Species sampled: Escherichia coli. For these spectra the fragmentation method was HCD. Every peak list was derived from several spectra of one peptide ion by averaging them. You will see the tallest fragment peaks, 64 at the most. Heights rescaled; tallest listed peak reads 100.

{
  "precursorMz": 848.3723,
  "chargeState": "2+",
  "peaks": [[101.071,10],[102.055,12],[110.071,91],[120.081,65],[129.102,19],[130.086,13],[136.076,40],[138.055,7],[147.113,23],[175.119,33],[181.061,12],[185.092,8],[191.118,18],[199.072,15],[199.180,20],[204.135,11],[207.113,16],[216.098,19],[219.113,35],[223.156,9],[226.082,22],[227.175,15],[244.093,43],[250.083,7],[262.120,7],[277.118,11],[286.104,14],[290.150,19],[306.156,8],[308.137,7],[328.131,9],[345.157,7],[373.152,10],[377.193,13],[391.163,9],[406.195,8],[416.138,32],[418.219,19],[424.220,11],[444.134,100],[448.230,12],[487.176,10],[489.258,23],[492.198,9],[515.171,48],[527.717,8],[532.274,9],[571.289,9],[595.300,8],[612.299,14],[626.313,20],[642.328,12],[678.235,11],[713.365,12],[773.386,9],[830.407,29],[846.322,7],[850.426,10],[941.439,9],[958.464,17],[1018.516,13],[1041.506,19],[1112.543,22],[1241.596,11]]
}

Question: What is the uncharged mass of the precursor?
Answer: (m/z − 1.00728) × 2 = 1694.730 Da.

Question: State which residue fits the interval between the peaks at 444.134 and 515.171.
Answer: Observed 71.037, residue mass 71.037, matched to alanine (A).

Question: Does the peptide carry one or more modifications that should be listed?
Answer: Yes; cyclised carbamidomethylation on C1.

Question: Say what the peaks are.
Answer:
ion	m/z
y1 +K	147.113
y4 +GGY	424.220
y5 +F	571.289
y6 +A	642.328
y7 +A	713.365
y8 +H	850.426
y10 +PA	1018.516
b3 +C[Pyro-carbamidomethyl]YH	444.134
b4 +A	515.171
b5 +Y	678.235
b7 +PA	846.322
b8^2+ +H	492.198
b9^2+ +A	527.717
y1-H2O	129.102
y1-NH3	130.086
a3	416.138
a4	487.176
AF-CO internal	191.118
AF internal	219.113
FGG internal	262.120
AAF internal	290.150
PAH internal	306.156
PAHA internal	377.193
PAHAA internal	448.230
PAHAAF internal	595.300
immonium H	110.071
immonium F	120.081
immonium Y	136.076

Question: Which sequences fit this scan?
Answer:
#1 C[Pyro-carbamidomethyl]YHAYPAHAAFGGYK, probability 0.99

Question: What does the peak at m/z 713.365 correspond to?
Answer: m/z 713.365 corresponds to y7, i.e. the last 7 residues (AAFGGYK), charge 1+.